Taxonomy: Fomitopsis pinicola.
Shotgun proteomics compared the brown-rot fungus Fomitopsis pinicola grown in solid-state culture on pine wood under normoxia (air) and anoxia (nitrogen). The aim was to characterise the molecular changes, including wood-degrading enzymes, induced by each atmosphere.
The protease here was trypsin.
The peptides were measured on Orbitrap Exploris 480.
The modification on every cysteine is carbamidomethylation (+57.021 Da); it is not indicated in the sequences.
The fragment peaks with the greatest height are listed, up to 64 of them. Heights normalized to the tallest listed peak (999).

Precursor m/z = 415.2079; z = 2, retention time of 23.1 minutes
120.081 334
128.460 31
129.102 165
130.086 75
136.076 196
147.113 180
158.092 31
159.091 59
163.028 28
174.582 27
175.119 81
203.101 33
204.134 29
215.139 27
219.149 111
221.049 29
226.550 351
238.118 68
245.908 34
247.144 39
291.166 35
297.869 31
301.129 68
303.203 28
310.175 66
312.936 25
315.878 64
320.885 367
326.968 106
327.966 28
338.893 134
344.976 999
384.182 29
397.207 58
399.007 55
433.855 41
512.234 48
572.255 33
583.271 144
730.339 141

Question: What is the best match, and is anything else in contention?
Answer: VFADSYK
Estimated probability: 99%

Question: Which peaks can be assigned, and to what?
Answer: 120.08 imm. F, 129.10 y1-H2O, 130.09 y1-NH3, 136.08 imm. Y, 147.11 y1, 219.15 a2, 247.14 b2, 310.18 y2, 397.21 y3, 512.23 y4, 583.27 y5, 730.34 y6

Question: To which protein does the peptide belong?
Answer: Vesicular-fusion protein SEC18 (DAEQUDRAFT_724017, A0A165S3V7, Daedalea quercina), residues 645 to 651 (shared; other genes: 1).

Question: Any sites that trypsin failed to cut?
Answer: None.